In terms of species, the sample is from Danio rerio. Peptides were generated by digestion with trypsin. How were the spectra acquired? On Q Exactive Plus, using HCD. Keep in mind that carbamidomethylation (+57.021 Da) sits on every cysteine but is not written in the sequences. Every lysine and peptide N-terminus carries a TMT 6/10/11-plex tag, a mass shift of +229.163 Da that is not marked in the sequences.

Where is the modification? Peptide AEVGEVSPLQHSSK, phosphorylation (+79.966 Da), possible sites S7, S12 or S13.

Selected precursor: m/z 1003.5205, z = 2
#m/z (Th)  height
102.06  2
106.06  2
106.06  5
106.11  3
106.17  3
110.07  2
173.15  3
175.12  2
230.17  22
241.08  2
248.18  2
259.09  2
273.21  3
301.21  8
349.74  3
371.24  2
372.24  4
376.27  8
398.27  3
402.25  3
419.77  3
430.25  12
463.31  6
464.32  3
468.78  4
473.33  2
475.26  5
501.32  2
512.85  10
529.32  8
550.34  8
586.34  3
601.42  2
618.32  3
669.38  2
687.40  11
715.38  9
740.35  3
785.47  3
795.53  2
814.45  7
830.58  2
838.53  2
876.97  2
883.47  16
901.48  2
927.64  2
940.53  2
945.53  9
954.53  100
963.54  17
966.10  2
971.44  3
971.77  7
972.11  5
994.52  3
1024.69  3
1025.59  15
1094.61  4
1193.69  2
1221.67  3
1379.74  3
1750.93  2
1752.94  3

The ion evidence from y3 at 550.34, y4 at 687.40 and y7 at 1025.59 matches a modified S7 and not a modification on S12. y3 at 550.34, y4 at 687.40 and y7 at 1025.59: consistent with S7, not with S13. Modified at S7: AEVGEVS(+79.97)PLQHSSK.

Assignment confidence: 0.99
Ion assignments:
- imm(E), 102.06
- imm(H), 110.07
- whole tag, 230.17
- a1, 273.21
- b1, 301.21
- y1, 376.27
- a2, 402.25
- b2, 430.25
- y2, 463.31
- a3, 501.32
- b3, 529.32
- y3, 550.34
- b4, 586.34
- y4-H2O, 669.38
- y4, 687.40
- b5, 715.38
- b6, 814.45
- b7-H3PO4, 883.47
- precursor-H3PO4++, 954.53
- precursor-H2O++, 994.52
- y7, 1025.59
- y8-H3PO4, 1094.61
- y9-H3PO4, 1193.69
- b10-H3PO4, 1221.67
- y11-H3PO4, 1379.74